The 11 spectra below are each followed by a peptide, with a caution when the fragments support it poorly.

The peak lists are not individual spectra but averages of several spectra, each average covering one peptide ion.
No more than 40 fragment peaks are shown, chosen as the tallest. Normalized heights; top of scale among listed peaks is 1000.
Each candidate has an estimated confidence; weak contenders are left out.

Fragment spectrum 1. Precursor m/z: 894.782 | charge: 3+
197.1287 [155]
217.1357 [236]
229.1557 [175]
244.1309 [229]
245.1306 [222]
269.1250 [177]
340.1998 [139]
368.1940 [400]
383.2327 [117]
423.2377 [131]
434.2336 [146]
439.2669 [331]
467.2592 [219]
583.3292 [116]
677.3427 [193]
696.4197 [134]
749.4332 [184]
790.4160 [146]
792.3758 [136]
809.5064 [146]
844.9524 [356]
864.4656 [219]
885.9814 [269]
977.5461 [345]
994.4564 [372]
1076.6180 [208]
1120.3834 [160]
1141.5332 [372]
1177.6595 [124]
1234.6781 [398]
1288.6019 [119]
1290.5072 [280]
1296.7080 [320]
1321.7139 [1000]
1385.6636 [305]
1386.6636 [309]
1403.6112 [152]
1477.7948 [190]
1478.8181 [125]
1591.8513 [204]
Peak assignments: {"y6": 677.3427, "y7": 792.3758, "y9": 994.4564, "y10": 1141.5332, "y11": 1288.6019, "y12": 1385.6636, "b5": 583.3292, "b6": 696.4197, "b7": 809.5064, "b16^2": 844.9524, "b6-17^2": 340.1998, "y12 M+1": 1386.6636}
Candidates, best first:
1. NNRVVILSAGTGN(deam)PFFTTDSAAC(cam)LR	90%

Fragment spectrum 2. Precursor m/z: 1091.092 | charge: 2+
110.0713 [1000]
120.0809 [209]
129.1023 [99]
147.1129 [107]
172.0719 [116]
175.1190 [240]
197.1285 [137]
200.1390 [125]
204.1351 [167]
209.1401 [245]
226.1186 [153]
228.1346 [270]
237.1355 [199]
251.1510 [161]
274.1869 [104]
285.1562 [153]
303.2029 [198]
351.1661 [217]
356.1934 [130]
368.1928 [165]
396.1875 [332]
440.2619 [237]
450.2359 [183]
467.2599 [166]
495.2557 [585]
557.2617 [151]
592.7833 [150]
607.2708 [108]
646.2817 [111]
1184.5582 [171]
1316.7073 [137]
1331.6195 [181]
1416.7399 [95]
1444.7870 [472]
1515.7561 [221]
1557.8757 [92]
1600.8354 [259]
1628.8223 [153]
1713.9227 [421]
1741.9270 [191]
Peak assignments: {"y1": 175.1190, "y2": 274.1869, "b2": 228.1346, "b3": 285.1562, "b4": 356.1934, "a2": 200.1390}
Candidates, best first:
1. NLGAIN(deam)NLDELEELAILAVR	55%
2. NLGAINN(deam)LDELEELAILAVR	35%
The peaks do not settle the modification site.

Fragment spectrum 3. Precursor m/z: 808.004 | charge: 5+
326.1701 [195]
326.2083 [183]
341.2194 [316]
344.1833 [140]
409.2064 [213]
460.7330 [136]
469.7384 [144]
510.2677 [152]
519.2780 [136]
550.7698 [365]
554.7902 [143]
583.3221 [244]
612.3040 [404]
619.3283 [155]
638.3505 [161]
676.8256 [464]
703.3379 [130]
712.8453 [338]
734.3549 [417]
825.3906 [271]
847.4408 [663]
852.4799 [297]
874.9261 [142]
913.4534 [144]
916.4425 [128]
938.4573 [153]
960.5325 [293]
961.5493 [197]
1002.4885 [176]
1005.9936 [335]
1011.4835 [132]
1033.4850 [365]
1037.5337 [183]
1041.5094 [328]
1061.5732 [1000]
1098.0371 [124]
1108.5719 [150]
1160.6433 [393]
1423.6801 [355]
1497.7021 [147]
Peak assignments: {"y5": 619.3283, "y6": 734.3549, "y7": 847.4408, "y8": 960.5325, "y9": 1061.5732, "y10": 1160.6433, "b9^2": 469.7384, "b10": 1037.5337, "b10^2": 519.2780, "b11": 1108.5719, "b11^2": 554.7902, "b12^2": 612.3040, "b13^2": 676.8256, "b14": 1423.6801, "b16^2": 825.3906, "b17^2": 874.9261, "b20^2": 1011.4835, "b9-18^2": 460.7330, "b10-18^2": 510.2677, "b14-18^2": 703.3379, "b18-18^2": 916.4425, "b20-18^2": 1002.4885, "internal PEV": 326.1701, "internal ETL": 344.1833, "y8 M+1": 961.5493}
Candidates, best first:
1. PAARPQETSVADEAPEVTATVISYDNYVTILDEETLK	90%

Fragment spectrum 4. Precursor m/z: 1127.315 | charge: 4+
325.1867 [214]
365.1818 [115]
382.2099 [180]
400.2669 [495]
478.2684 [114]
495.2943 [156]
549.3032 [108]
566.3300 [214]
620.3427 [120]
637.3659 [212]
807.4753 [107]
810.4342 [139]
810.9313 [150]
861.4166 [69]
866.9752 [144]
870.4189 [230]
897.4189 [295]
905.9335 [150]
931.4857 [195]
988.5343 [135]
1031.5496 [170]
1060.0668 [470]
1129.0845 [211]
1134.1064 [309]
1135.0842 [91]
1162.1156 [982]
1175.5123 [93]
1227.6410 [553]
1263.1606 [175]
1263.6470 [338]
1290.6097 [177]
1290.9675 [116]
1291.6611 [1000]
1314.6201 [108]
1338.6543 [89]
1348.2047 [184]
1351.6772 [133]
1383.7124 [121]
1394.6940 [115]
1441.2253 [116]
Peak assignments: {"y3": 400.2669, "y15^2": 810.9313, "y18^2": 988.5343, "y21^2": 1134.1064, "y24^2": 1263.6470, "y41^3": 1394.6940, "b3": 325.1867, "b4": 382.2099, "b5": 495.2943, "b6": 566.3300, "b7": 637.3659, "b9": 807.4753, "b14": 1351.6772, "b17^2": 870.4189, "b18^2": 905.9335, "b4-17": 365.1818, "b5-17": 478.2684, "b6-17": 549.3032, "b7-17": 620.3427, "b17-18^2": 861.4166, "b18-17^2": 897.4189}
Candidates, best first:
1. NPLGLAAGLDKDGEC(cam)IDALGAMGFGSIEIGTVTPRPQPGN(deam)DKPR	45%
2. N(deam)PLGLAAGLDKDGEC(cam)IDALGAMGFGSIEIGTVTPRPQPGNDKPR	45%
The peaks do not settle the modification site.

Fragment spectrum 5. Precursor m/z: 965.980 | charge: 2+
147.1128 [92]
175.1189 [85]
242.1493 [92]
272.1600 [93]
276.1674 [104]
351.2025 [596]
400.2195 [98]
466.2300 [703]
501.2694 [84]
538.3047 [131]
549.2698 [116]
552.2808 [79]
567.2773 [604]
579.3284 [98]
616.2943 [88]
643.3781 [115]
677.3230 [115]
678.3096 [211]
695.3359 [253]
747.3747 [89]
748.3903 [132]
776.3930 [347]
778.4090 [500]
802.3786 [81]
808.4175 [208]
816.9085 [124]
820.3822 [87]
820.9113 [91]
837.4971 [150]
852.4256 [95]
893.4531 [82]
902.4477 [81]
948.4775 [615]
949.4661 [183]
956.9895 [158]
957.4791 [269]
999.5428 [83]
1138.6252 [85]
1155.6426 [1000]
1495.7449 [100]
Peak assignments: {"y1": 147.1128, "y9": 893.4531, "y15": 1495.7449, "y16^2": 816.9085, "y17^2": 852.4256, "b15^2": 747.3747, "b16^2": 820.9113, "prec-18^2": 956.9895, "prec-17^2": 957.4791}
Candidates, best first:
1. NLAHGGHLTHGSPVN(deam)FSGK	75%
2. N(deam)LAHGGHLTHGSPVNFSGK	15%
The peaks do not settle the modification site.

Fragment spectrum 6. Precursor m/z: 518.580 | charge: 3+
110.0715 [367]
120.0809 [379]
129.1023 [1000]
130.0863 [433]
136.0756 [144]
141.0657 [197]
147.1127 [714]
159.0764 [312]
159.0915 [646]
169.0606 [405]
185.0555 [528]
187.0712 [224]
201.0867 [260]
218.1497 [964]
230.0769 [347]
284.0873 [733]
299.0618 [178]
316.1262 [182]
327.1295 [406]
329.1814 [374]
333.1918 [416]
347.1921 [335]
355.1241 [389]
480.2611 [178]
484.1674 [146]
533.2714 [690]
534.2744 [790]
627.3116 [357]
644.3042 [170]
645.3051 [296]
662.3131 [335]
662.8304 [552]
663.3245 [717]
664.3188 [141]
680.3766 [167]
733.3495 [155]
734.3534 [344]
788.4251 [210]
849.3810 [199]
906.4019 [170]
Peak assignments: {"y1": 147.1127, "y2": 333.1918, "y3": 480.2611, "y5": 680.3766, "y11^2": 627.3116, "y12^2": 662.8304, "b2": 230.0769, "y1-18": 129.1023, "y1-17": 130.0863, "b3-17": 284.0873, "internal SLFW": 534.2744, "imm H": 110.0715, "imm F": 120.0809, "imm W": 159.0915, "y12^2 M+1": 663.3245}
Candidates, best first:
1. NN(deam)AGGHANHSLFWK	45%
2. N(deam)NAGGHANHSLFWK	45%
The peaks do not settle the modification site.

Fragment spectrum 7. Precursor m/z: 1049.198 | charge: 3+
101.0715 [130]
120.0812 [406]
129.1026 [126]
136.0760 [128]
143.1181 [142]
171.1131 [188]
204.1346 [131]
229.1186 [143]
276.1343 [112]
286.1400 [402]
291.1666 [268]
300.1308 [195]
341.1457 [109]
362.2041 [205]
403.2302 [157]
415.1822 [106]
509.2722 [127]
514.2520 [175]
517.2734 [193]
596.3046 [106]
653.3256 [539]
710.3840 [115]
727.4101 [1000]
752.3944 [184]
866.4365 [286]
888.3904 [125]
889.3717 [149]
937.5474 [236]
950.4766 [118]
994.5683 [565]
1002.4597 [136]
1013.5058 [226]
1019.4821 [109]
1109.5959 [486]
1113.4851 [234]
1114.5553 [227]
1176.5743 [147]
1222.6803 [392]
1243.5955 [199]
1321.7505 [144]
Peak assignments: {"y4": 403.2302, "y5": 517.2734, "y7": 727.4101, "y9": 937.5474, "y10": 994.5683, "y11": 1109.5959, "y12": 1222.6803, "y13": 1321.7505, "b3": 300.1308, "b9": 1019.4821, "y1-18": 129.1026, "y7-17": 710.3840, "b8-18": 888.3904, "b8-17": 889.3717, "b9-17": 1002.4597, "b10-18": 1114.5553, "internal AV-28": 143.1181, "internal AV": 171.1131, "internal ID": 229.1186, "internal IDG": 286.1400, "internal LFT": 362.2041, "imm Q": 101.0715, "imm F": 120.0812, "imm Y": 136.0760}
Candidates, best first:
1. NGQYDNTIILFTSDNGAVIDGPLPLNGAQK	90%

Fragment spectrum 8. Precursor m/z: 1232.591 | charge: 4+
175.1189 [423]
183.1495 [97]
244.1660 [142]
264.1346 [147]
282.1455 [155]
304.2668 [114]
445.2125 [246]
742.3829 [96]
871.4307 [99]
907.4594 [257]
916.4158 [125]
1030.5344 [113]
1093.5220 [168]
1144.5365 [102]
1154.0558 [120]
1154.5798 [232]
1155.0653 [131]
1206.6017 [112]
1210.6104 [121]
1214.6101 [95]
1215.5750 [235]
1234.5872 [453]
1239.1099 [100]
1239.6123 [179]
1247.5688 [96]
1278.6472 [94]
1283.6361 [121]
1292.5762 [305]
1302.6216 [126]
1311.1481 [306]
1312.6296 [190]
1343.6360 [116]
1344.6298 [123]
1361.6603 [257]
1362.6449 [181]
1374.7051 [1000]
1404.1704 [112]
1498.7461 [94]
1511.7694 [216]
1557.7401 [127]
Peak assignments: {"y1": 175.1189, "y8": 907.4594, "y10": 1093.5220, "y11": 1206.6017, "y13": 1374.7051, "y14": 1511.7694, "y21^2": 1155.0653, "y24^2": 1283.6361, "y26^2": 1361.6603}
Candidates, best first:
1. MSPLPTVEN(deam)QFTPTTVWSTSVGSGIGN(deam)FYSN(deam)LHPALADNVVYAADR	60%

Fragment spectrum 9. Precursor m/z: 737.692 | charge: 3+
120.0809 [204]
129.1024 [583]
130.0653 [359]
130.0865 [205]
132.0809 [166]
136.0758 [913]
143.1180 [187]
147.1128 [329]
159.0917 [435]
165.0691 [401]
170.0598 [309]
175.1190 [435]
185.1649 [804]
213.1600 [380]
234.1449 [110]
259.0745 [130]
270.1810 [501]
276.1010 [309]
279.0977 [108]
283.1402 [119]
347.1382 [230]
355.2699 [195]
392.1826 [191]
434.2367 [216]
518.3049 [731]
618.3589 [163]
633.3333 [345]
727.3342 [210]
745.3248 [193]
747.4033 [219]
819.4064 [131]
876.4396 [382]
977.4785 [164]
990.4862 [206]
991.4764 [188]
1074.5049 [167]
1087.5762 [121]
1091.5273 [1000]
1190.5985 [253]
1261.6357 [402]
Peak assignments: {"y1": 175.1190, "y5": 518.3049, "y6": 633.3333, "y7": 819.4064, "y8": 876.4396, "y9": 977.4785, "y10": 1091.5273, "y11": 1190.5985, "b2": 276.1010, "b3": 347.1382, "b8": 745.3248, "y10-17": 1074.5049, "b2-17": 259.0745, "b3-64": 283.1402, "internal LV-28": 185.1649, "internal LV": 213.1600, "imm Y": 136.0758, "imm W": 159.0917}
Candidates, best first:
1. M(ox)QAAGAQAYLVNTGWN(deam)GTGKR	99%

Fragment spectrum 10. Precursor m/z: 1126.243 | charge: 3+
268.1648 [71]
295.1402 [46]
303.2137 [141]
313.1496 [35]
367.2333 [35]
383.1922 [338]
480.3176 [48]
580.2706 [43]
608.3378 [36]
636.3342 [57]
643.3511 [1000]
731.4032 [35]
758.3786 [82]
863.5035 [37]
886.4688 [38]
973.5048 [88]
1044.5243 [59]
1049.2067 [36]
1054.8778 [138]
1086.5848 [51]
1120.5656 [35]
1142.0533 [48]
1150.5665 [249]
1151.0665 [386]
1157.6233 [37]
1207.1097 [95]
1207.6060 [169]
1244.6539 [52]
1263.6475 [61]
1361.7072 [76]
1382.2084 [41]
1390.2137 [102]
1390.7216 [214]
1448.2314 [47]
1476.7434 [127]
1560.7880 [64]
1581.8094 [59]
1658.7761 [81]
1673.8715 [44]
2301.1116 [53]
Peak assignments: {"y2": 303.2137, "y5": 643.3511, "y6": 758.3786, "y7": 886.4688, "y8": 973.5048, "y9": 1086.5848, "y10": 1157.6233, "y11": 1244.6539, "y14": 1560.7880, "y15": 1673.8715, "y18^2": 1044.5243, "y20^2": 1150.5665, "y21^2": 1207.1097, "y22^2": 1263.6475, "y24^2": 1361.7072, "y25^2": 1390.2137, "b3": 313.1496, "y20-17^2": 1142.0533, "b3-18": 295.1402, "b6-18": 580.2706, "prec-17^3": 1120.5656, "internal PIG": 268.1648, "internal GPVL": 367.2333, "internal PIGD": 383.1922, "y20^2 M+1": 1151.0665, "y21^2 M+1": 1207.6060, "y25^2 M+1": 1390.7216}
Candidates, best first:
1. NTPIGDGPVLLPDNHYLSTQSALSKDPNEKR	99%

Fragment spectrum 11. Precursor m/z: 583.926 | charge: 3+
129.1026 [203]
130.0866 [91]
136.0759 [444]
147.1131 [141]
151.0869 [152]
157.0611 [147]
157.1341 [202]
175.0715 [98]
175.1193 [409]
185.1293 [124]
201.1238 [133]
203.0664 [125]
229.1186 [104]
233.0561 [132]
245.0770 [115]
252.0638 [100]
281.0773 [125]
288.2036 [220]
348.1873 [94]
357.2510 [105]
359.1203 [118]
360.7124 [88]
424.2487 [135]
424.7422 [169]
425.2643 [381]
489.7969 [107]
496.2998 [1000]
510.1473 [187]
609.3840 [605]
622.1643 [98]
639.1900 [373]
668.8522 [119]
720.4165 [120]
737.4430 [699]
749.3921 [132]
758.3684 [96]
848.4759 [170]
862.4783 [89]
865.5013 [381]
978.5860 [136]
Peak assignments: {"y1": 175.1193, "y2": 288.2036, "y3": 425.2643, "y4": 496.2998, "y5": 609.3840, "y6": 737.4430, "y7": 865.5013, "y8": 978.5860, "y8^2": 489.7969, "y11^2": 668.8522, "y6-17": 720.4165, "y6-17^2": 360.7124, "y7-17": 848.4759, "y7-17^2": 424.7422, "internal IA-28": 157.1341, "internal IA": 185.1293, "internal DE": 245.0770, "internal NDE": 359.1203}
Candidates, best first:
1. MS(ph)DNDELQQIAHLR	99%

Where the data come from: Organism of origin: Escherichia coli. Peptides were fragmented with HCD.